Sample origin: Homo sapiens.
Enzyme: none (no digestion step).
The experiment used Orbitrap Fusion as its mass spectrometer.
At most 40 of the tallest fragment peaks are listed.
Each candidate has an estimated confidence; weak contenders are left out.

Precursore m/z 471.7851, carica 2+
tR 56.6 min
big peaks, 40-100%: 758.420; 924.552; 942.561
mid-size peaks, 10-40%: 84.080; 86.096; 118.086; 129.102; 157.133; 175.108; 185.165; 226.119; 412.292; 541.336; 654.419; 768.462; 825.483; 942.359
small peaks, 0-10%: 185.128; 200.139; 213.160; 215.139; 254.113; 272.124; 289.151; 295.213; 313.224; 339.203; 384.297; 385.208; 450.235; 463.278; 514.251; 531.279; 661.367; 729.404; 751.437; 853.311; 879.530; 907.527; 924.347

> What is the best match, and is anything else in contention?
KALVELNGV (prob. 0.99)

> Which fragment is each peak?
84.080 = imm K-NH3, 86.096 = imm L/I, 118.086 = y1, 175.108 = y2, 200.139 = b2, 272.124 = y3-NH3, 289.151 = y3, 295.213 = b3-H2O, 313.224 = b3, 384.297 = a4, 385.208 = y4-NH3, 412.292 = b4, 514.251 = y5-NH3, 531.279 = y5, 541.336 = b5, 654.419 = b6, 751.437 = b7-NH3, 768.462 = b7, 825.483 = b8, 942.561 = prec

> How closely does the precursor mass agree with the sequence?
Against the calculated m/z of 471.7846, the error is +1.1 ppm.

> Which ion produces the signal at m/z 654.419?
The peak at m/z 654.419 is the ion b6, which here means the first 6 residues (KALVEL), charge 1+.

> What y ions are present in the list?
y1, y2, y3 and y5.